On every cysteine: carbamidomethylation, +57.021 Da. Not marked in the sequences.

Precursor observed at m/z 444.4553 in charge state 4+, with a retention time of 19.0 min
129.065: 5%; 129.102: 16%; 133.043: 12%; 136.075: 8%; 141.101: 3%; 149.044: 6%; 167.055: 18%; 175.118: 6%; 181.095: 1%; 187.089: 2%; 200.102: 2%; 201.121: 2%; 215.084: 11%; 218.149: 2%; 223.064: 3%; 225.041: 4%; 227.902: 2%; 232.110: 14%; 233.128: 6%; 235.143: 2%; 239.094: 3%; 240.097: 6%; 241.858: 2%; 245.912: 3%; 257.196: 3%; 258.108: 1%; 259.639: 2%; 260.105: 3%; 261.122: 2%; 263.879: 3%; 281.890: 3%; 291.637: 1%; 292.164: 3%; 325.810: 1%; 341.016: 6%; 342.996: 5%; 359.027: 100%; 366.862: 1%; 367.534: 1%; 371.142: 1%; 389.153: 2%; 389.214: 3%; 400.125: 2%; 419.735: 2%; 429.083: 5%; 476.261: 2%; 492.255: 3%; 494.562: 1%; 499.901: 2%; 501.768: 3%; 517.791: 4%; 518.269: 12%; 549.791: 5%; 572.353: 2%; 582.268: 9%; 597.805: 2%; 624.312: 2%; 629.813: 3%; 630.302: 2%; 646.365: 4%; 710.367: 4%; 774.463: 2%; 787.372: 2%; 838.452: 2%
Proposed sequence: CVEQCPYKKPM[Oxidation]YR [confident, 99%]
Error: -4.5 ppm | Intensity explained: 29% | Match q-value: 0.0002 | Order taken from the database: C1-V2, P6-Y7, P10-Y12
Explained peaks: 175.12 y1, 582.27 y4, 291.64 y4^2, 710.37 y5, 838.45 y6, 419.74 y6^2, 549.79 y8^2, 366.86 y8^3, 629.81 y9^2, 260.11 b2, 389.15 b3, 518.27 y4-CH4SO, 259.64 y4-CH4SO^2, 646.37 y5-CH4SO, 774.46 y6-CH4SO, 517.79 y8-CH4SO^2, 597.81 y9-CH4SO^2, 371.14 b3-H2O, 133.04 a1, 232.11 a2, 389.21 internal PYK, 136.08 imm Y

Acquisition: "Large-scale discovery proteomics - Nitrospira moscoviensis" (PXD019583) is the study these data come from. The analysed material came from Nitrospira moscoviensis. Recorded for this sample: run type: fraction series; strain: M-1; genome: NZ_CP011801.1; material: cells; medium: NOB mineral salts medium with nitrite; setting: membrane bioreactor, steady state; extract: soluble protein fraction, high pH reversed-phase fractionated; fraction: high pH fraction 3. Proteolysis: trypsin. Mass spectrometer used: Q Exactive.